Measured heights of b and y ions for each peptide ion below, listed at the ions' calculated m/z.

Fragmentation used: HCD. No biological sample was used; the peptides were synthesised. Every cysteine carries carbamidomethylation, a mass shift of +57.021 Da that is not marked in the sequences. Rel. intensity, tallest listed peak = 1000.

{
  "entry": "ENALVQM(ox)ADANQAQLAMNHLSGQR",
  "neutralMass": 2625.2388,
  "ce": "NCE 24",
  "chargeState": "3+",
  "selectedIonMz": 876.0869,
  "peak_mz": [175.119,244.093,315.130,360.199,406.212,428.214,447.231,471.732,507.251,527.282,560.315,563.793,627.822,655.341,663.341,697.374,727.370,784.392,802.376,811.417,819.910,873.413,877.424,912.942,942.457,986.460,1013.495,1033.973,1050.489,1100.023,1126.579,1156.565,1192.084,1249.105,1254.637,1325.674,1453.733],
  "y": [35,94,435,35,12,329,71,24,35,188,35,24,24,59,47,35,47,118,47,59,165,24,306,471,71,553,118,47,1000,670,59,165,59,12,35,24,12],
  "label": ["y_1","b_2","b_3","y_3","y_7++","b_4","y_4","y_8++","y_9++","b_5","y_5","y_10++","y_11++","b_6","y_12++","y_6","y_13++","y_14++","b_7","y_7","y_15++","b_8","y_16++","y_17++","y_8","y_18++","y_9","b_19++","y_19++","y_20++","y_10","y_21++","y_22++","y_23++","y_11","y_12","y_13"]
}

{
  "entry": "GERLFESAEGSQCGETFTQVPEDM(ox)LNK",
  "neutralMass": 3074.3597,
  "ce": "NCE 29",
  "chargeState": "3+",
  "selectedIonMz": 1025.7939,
  "peak_mz": [147.113,187.071,261.156,343.172,374.240,431.702,456.257,521.275,603.325,636.302,732.367,765.345,819.400,862.398,869.870,890.437,943.405,961.466,1019.479,1076.501,1089.525,1163.533,1190.572,1291.591,1337.641,1451.622,1637.686],
  "y": [43,43,57,43,29,43,57,57,57,86,143,43,43,1000,29,129,29,186,171,71,57,71,143,114,43,57,57],
  "label": ["y_1","b_2","y_2","b_3","y_3","y_7++","b_4","y_4","b_5","y_5","b_6","y_6","b_7","y_7","b_16++","b_8","b_17++","y_8","b_9","b_10","y_9","b_11","y_10","b_12","y_11","b_13","b_15"]
}

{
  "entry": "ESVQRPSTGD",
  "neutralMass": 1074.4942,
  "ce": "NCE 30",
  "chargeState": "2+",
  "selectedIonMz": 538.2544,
  "peak_mz": [134.045,191.066,217.082,292.114,430.217,476.199,600.310,632.300,760.358,859.427,946.459],
  "y": [330,450,220,220,110,440,200,820,1000,370,150],
  "label": ["y_1","y_2","b_2","y_3","y_8++","y_5","b_5","y_6","y_7","y_8","y_9"]
}

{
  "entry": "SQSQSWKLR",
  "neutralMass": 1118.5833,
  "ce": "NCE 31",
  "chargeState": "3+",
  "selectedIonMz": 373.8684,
  "peak_mz": [175.119,208.653,216.098,288.203,301.692,303.130,345.208,409.238,416.298,452.754,602.377,689.409,817.468,904.500],
  "y": [390,20,450,500,60,60,150,50,680,210,430,1000,50,20],
  "label": ["y_1","y_3++","b_2","y_2","y_4++","b_3","y_5++","y_6++","y_3","y_7++","y_4","y_5","y_6","y_7"]
}

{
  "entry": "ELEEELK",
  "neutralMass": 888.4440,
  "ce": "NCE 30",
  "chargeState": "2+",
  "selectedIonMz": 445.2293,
  "peak_mz": [147.113,243.134,260.197,372.177,380.708,389.239,518.282,647.325,760.409],
  "y": [600,100,630,20,60,220,530,1000,100],
  "label": ["y_1","b_2","y_2","b_3","y_6++","y_3","y_4","y_5","y_6"]
}

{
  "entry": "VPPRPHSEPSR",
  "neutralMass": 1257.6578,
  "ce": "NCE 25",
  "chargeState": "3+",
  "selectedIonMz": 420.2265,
  "peak_mz": [197.128,359.204,531.776,575.278,580.302,809.390],
  "y": [70,30,1000,10,350,10],
  "label": ["b_2","y_3","y_9++","y_5","y_10++","y_7"]
}